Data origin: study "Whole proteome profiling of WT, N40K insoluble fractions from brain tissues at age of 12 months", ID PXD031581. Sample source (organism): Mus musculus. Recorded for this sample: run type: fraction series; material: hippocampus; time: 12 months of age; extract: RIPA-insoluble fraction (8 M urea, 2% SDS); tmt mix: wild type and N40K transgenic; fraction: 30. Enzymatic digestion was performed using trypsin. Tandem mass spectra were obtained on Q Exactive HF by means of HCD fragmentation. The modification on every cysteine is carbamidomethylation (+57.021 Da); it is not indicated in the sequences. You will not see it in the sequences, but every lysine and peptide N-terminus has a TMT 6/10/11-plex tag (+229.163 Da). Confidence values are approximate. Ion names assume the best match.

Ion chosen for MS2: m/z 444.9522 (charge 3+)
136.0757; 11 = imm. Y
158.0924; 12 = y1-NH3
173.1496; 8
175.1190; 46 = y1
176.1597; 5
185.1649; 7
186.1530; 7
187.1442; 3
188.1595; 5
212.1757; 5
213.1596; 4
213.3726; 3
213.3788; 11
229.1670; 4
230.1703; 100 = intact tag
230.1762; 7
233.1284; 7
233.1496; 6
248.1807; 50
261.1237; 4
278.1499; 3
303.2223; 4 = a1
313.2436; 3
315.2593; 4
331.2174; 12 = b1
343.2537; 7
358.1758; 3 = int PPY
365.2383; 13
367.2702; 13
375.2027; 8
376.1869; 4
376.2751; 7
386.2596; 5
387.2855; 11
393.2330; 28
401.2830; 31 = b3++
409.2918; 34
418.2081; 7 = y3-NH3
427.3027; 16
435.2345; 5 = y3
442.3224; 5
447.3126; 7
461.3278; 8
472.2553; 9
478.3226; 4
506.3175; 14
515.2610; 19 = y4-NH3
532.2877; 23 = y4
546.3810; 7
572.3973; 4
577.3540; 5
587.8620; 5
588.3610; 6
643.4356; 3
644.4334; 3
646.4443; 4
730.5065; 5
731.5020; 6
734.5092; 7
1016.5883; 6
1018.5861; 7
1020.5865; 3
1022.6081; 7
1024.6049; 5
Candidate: TLKPPYR, 50%; or none of these, 50%
Measured neutral mass: 1331.835 Da